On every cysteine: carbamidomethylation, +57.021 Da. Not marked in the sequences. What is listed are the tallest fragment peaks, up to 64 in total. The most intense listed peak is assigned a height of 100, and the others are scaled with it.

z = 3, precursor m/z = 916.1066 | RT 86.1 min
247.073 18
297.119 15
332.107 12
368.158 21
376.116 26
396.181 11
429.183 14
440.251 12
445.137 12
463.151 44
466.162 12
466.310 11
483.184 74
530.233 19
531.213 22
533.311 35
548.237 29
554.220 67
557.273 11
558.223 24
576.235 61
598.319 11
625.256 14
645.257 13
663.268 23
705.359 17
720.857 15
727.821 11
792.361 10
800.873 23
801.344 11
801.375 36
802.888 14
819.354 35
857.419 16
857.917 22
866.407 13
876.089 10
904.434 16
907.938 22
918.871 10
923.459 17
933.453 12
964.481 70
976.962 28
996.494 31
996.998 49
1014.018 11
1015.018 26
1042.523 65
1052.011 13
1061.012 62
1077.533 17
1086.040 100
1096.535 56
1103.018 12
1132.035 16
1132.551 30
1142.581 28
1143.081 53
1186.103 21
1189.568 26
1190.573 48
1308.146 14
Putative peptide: MDESLSGVLTILCNHSFHGDCLIK [confident]
Formula: C117H188N32O38S3; Error: +2.0 ppm; Explained intensity: 51%; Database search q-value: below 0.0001
Peaks accounted for:
| m/z | ion |
|---|---|
| 247.07 | b2 |
| 332.11 | internal-DES |
| 376.12 | b3 |
| 445.14 | b4-18 |
| 463.15 | b4 |
| 533.31 | y4 |
| 548.24 | a5 |
| 558.22 | b5-18 |
| 576.24 | b5 |
| 645.26 | b6-18 |
| 663.27 | b6 |
| 705.36 | y6 |
| 792.36 | y13-17^2 |
| 800.87 | y13^2 |
| 801.34 | b8-18 |
| 801.38 | y13^2+i |
| 819.35 | b8 |
| 857.42 | y14^2 |
| 857.92 | y14^2+i |
| 907.94 | y15^2 |
| 964.48 | y16^2 |
| 1014.02 | y17^2 |
| 1042.52 | y18^2 |
| 1077.53 | y19-17^2 |
| 1086.04 | y19^2 |
| 1142.58 | y20^2 |
| 1143.08 | y20^2+i |
| 1186.10 | y21^2 |
| 1308.15 | y23^2 |

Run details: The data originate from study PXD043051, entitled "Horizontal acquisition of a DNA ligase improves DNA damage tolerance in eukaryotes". Sample source (organism): Adineta vaga. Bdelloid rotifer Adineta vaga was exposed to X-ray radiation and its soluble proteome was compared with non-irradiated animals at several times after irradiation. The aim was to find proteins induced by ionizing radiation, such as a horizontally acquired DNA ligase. Sample conditions: material: whole animal soluble protein extract. Digested with trypsin. The instrument in this experiment was timsTOF Pro.